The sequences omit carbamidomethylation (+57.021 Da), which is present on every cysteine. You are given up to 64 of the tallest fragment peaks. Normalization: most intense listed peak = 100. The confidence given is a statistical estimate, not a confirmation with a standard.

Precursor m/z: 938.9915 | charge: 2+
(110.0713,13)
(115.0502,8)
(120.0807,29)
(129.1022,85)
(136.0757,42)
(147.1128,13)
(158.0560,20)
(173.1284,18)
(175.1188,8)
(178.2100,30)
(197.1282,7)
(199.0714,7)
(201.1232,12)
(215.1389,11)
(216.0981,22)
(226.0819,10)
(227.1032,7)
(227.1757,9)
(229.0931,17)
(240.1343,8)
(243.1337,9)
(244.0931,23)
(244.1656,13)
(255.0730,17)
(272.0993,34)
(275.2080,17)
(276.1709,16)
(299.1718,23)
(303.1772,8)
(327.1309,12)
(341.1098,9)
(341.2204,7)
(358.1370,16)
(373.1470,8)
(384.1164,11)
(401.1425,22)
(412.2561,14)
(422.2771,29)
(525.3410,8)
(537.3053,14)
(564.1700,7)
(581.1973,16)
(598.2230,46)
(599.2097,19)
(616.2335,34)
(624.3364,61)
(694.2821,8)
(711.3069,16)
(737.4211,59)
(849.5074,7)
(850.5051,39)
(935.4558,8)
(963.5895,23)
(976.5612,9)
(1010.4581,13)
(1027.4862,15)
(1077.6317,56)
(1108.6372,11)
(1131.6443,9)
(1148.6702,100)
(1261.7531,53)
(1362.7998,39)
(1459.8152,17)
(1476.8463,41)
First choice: (ac)-N(deam)NENTLANLIISDFKK (50%); else (ac)-NN(deam)ENTLANLIISDFKK (40%)
Precursor neutral mass: 1875.968 Da
Assigned peaks for the first candidate: 120.0807 immonium F, 129.1022 y1-H2O, 147.1128 y1, 173.1284 internal IS-CO, 197.1282 internal TL-H2O, 201.1232 internal IS, 215.1389 internal TL, 216.0981 internal NT, 227.1757 internal LI, 244.0931 a2, 275.2080 y2, 276.1709 internal FK, 299.1718 internal LAN, 341.2204 internal NLI, 358.1370 internal NEN, 412.2561 internal LANL, 422.2771 y3, 537.3053 y4, 624.3364 y5, 737.4211 y6, 850.5051 y7, 963.5895 y8, 1077.6317 y9, 1131.6443 y10-NH3, 1148.6702 y10, 1261.7531 y11, 1362.7998 y12, 1459.8152 y13-NH3, 1476.8463 y13

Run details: The sample derives from Borreliella burgdorferi. Sample details: run type: fraction series; strain: B31-5A4; extract: total proteome, high pH reversed-phase fractionation; fraction: fraction 7.